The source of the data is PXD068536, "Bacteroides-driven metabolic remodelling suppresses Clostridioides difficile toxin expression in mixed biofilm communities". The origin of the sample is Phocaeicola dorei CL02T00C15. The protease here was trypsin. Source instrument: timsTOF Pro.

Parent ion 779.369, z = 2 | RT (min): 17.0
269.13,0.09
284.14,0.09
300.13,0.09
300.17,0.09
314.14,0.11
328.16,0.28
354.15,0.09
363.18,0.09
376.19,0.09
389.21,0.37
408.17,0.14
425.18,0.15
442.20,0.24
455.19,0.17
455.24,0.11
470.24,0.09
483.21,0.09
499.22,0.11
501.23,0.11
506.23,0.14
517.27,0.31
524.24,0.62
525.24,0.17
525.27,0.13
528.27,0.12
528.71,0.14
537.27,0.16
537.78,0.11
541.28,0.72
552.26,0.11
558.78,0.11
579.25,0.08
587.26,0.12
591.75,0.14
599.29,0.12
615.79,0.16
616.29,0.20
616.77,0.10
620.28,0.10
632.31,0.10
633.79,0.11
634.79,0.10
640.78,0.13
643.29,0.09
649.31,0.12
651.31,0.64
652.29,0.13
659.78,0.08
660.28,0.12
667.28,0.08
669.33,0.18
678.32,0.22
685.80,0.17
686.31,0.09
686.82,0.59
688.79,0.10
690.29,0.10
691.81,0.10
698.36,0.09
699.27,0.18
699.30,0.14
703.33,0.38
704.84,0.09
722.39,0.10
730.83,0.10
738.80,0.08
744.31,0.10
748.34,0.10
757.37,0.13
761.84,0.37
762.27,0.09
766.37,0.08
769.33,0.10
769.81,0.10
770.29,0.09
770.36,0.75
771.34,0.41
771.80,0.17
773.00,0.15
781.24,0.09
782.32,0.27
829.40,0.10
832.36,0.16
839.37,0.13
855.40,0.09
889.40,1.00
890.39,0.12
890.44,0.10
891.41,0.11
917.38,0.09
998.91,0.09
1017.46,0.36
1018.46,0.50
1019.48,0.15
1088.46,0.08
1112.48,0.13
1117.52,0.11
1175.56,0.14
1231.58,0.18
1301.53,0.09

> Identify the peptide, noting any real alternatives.
ANAAGGVQGEGEQQNK (prob. 99%)

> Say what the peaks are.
{"y3": 389.21, "y4": 517.27, "y6": 703.33, "y8": 889.40, "y9": 1017.46, "y12²⁺": 615.79, "y13²⁺": 651.31, "y14²⁺": 686.82, "b4": 328.16, "b6": 442.20, "b7": 541.28, "b8": 669.33, "b10": 855.40, "y6-NH3": 686.31, "y14-NH3²⁺": 678.32, "b6-NH3": 425.18, "b7-NH3": 524.24, "b8-NH3": 652.29, "a4": 300.17, "p-H2O²⁺": 770.36, "internal NAAG": 314.14, "y12²⁺ 13C": 616.29}

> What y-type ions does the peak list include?
y3, y4, y6, y8, y9, y12, y13 and y14.

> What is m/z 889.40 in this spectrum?
Identity of m/z 889.40: y8 - the last 8 residues (GEGEQQNK), charge 1+.